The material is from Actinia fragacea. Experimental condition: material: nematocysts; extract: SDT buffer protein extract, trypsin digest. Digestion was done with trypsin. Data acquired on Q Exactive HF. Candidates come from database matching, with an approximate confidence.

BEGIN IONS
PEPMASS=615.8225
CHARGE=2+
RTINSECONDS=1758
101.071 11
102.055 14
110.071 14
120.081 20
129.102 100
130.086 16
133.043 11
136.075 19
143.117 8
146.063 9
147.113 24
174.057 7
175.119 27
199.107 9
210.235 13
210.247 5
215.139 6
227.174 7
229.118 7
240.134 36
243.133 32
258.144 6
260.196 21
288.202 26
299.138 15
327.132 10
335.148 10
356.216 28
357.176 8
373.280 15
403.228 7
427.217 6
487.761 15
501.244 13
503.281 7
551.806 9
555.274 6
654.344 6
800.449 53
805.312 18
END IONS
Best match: [Acetyl]-MEKPTVEQVK (0.90)
PTMs: acetylation on the N-terminus; Chemical formula: C53H91N13O18S; Mass error: -1.7 ppm; Explained intensity: 36%; Backbone bonds with an ion: 4 of 9; Source protein: Transportin-3 (LOC116301047, A0A6P8IGQ5); Protein positions: 1-10; Neutral mass: 1229.630 Da
Annotation: 101.071 -> imm(Q) | 102.055 -> imm(E) | 129.102 -> y1-H2O | 130.086 -> y1-NH3 | 146.063 -> a1 | 147.113 -> y1 | 174.057 -> b1 | 503.281 -> y4 | 800.449 -> y7